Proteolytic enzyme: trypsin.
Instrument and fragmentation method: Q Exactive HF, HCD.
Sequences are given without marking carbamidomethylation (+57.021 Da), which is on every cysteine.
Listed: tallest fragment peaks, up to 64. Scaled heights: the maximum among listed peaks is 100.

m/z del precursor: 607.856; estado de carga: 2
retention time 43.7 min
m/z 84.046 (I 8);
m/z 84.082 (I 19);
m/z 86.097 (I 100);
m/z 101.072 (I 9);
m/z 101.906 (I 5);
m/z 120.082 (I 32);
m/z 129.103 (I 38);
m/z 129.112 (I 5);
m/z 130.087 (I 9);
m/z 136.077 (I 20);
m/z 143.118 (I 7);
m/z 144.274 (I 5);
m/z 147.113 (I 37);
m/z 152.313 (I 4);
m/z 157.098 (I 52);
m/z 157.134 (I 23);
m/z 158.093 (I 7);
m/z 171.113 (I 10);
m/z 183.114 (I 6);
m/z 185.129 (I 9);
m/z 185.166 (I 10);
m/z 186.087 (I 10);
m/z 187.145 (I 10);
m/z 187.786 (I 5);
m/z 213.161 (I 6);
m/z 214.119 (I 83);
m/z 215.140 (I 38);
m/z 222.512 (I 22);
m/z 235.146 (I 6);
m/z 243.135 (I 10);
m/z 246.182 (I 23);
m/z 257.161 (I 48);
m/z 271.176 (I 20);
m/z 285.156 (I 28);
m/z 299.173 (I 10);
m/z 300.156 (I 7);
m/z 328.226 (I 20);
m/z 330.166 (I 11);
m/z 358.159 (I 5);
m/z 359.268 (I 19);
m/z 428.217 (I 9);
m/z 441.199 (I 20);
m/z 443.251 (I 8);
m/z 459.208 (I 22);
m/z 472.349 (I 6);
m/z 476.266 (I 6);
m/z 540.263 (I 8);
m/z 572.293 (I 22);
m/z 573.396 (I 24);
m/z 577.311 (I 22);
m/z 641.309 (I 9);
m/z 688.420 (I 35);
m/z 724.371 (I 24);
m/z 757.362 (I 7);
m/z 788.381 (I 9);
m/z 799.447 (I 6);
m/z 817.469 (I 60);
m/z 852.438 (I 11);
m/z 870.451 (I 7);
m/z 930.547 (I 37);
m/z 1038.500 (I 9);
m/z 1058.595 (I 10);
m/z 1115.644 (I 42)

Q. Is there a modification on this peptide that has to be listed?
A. None.

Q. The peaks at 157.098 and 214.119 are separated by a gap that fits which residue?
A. Observed difference: 57.021. Matching residue: glycine (G). Residue mass: 57.021.

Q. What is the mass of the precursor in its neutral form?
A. Multiplying (m/z − 1.00728) by 2 gives a neutral mass of 1213.697 Da.

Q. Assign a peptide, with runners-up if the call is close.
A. {"VGGALEDTLLVK": "99%"}

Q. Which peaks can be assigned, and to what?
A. 84.046 [immonium E-H2O], 84.082 [immonium K-NH3], 86.097 [immonium L/I], 129.103 [a2], 130.087 [y1-NH3], 147.113 [y1], 157.098 [b2], 157.134 [internal-AL-CO], 185.129 [internal-AL], 185.166 [internal-LV-CO], 186.087 [internal-GGA], 187.145 [internal-TL-CO], 213.161 [internal-LV], 214.119 [b3], 215.140 [internal-TL], 243.135 [internal-LE], 246.182 [y2], 257.161 [a4], 285.156 [b4], 299.173 [internal-GGAL], 328.226 [internal-TLL], 330.166 [internal-DTL], 358.159 [internal-LED], 359.268 [y3], 443.251 [internal-DTLL], 459.208 [internal-LEDT], 472.349 [y4], 573.396 [y5], 688.420 [y6], 799.447 [y7-H2O], 817.469 [y7], 930.547 [y8], 1058.595 [y10], 1115.644 [y11]
Likely also present: IGEQFTAM[Oxidation]FR (2+), giving 171.113 [b2], 300.156 [b3], 428.217 [b4], 540.263 [y4], 641.309 [y5], 788.381 [y6]